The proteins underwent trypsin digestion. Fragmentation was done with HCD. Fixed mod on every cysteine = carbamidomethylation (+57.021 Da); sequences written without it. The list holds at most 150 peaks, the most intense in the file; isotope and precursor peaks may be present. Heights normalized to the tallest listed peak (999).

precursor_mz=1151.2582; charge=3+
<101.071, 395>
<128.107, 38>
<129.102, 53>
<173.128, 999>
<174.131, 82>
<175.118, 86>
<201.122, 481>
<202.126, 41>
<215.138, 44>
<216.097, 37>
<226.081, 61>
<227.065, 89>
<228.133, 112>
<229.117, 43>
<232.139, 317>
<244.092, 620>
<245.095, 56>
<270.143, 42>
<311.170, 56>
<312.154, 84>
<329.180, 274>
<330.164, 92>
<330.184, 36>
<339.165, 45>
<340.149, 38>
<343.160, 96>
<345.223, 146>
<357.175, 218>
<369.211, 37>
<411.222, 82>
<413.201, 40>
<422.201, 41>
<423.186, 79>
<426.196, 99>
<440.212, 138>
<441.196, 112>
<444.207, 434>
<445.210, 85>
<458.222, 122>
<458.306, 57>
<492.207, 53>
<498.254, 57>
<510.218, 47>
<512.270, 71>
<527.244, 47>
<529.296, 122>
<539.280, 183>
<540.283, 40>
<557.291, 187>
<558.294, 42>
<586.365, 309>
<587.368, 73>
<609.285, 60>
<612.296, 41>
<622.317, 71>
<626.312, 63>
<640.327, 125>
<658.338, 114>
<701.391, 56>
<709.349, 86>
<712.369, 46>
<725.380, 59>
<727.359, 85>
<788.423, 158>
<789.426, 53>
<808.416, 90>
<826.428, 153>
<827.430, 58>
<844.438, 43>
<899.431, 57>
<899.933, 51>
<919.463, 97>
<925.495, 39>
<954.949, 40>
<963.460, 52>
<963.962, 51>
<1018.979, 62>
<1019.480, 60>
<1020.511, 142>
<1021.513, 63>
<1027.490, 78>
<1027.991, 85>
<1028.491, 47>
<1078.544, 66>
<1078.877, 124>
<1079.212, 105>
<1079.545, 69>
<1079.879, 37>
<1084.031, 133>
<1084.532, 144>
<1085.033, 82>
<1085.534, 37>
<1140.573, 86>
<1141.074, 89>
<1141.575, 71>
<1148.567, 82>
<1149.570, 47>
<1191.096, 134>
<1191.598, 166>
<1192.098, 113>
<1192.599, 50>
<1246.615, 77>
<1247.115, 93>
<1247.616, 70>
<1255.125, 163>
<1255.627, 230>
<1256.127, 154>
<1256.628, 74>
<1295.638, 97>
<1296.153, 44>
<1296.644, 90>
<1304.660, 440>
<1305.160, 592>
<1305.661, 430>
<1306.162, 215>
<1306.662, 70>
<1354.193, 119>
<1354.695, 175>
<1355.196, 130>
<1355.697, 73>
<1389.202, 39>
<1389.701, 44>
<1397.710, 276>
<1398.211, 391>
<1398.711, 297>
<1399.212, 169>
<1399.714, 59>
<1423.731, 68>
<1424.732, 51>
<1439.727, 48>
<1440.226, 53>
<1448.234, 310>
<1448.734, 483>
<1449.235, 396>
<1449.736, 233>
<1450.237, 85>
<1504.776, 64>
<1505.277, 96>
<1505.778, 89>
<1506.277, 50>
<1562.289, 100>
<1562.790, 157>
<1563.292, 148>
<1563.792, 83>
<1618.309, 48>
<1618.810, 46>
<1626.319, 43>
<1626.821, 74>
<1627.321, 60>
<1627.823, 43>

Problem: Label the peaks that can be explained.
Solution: 175.118: y1 +R; 232.139: y2 +G; 345.223: y3 +I; 458.306: y4 +I; 586.365: y5 +Q; 701.391: y6 +D; 788.423: y7 +S; 919.463: y8 +M; 1020.511: y9 +T; 1148.567: y10 +Q; 1295.638: y11 +F; 1423.731: y12 +K; 712.369: y12^2+; 899.431: y15^2+ +MQD; 963.460: y16^2+ +Q; 1027.490: y17^2+ +Q; 1084.031: y18^2+ +L; 1140.573: y19^2+ +L; 1191.096: y20^2+ +T; 1255.125: y21^2+ +Q; 1304.660: y22^2+ +V; 1354.193: y23^2+ +V; 1397.710: y24^2+ +S; 1448.234: y25^2+ +T; 1504.776: y26^2+ +L; 1562.289: y27^2+ +D; 1626.319: y28^2+ +Q; 201.122: b2 +TV; 329.180: b3 +Q; 444.207: b4 +D; 557.291: b5 +L; 658.338: b6 +T; 844.438: b8 +SV; 954.949: y16-NH3^2+; 1018.979: y17-NH3^2+; 1246.615: y21-NH3^2+; 1389.202: y24-NH3^2+; 1439.727: y25-NH3^2+; 311.170: b3-H2O; 312.154: b3-NH3; 426.196: b4-H2O; 539.280: b5-H2O; 640.327: b6-H2O; 727.359: b7-H2O; 826.428: b8-H2O; 925.495: b9-H2O; 173.128: a2; 529.296: a5; 215.138: int. LT; 216.097: int. QD-CO; 228.133: int. VQ; 229.117: int. DL; 244.092: int. QD; 330.164: int. DLT; 343.160: int. VQD; 357.175: int. QDL; 458.222: int. QDLT; 101.071: imm Q; 174.131: a2 isotope; 202.126: b2 isotope; 245.095: int. QD isotope; 330.184: b3 isotope; 445.210: b4 isotope; 540.283: b5-H2O isotope; 558.294: b5 isotope; 587.368: y5 isotope; 789.426: y7 isotope; 827.430: b8-H2O isotope; 899.933: y15^2+ isotope; 963.962: y16^2+ isotope; 1019.480: y17-NH3^2+ isotope; 1021.513: y9 isotope; 1027.991: y17^2+ isotope; 1028.491: y17^2+ 2nd isotope; 1084.532: y18^2+ isotope; 1085.033: y18^2+ 2nd isotope; 1085.534: y18^2+ 3rd isotope; 1141.074: y19^2+ isotope; 1141.575: y19^2+ 2nd isotope; 1149.570: y10 isotope; 1191.598: y20^2+ isotope; 1192.098: y20^2+ 2nd isotope; 1192.599: y20^2+ 3rd isotope; 1247.115: y21-NH3^2+ isotope; 1247.616: y21-NH3^2+ 2nd isotope; 1255.627: y21^2+ isotope; 1256.127: y21^2+ 2nd isotope; 1256.628: y21^2+ 3rd isotope; 1296.644: y11 isotope; 1305.160: y22^2+ isotope; 1305.661: y22^2+ 2nd isotope; 1306.162: y22^2+ 3rd isotope; 1354.695: y23^2+ isotope; 1355.196: y23^2+ 2nd isotope; 1355.697: y23^2+ 3rd isotope; 1389.701: y24-NH3^2+ isotope; 1398.211: y24^2+ isotope; 1398.711: y24^2+ 2nd isotope; 1399.212: y24^2+ 3rd isotope; 1424.732: y12 isotope; 1440.226: y25-NH3^2+ isotope; 1448.734: y25^2+ isotope; 1449.235: y25^2+ 2nd isotope; 1449.736: y25^2+ 3rd isotope; 1505.277: y26^2+ isotope; 1505.778: y26^2+ 2nd isotope; 1506.277: y26^2+ 3rd isotope; 1562.790: y27^2+ isotope; 1563.292: y27^2+ 2nd isotope; 1563.792: y27^2+ 3rd isotope; 1626.821: y28^2+ isotope; 1627.321: y28^2+ 2nd isotope; 1627.823: y28^2+ 3rd isotope

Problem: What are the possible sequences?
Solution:
#1 TVQDLTSVVQTLLQQMQDKFQTMSDQIIGR, probability 0.99

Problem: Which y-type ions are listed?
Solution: y1, y2, y3, y4, y5, y6, y7, y8, y9, y10, y11, y12, y15, y16, y17, y18, y19, y20, y21, y22, y23, y24, y25, y26, y27 and y28.

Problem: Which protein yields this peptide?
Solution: Heat shock factor-binding protein 1 (HSBP1, O75506), residues 8 to 37.

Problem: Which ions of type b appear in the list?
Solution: b2, b3, b4, b5, b6 and b8.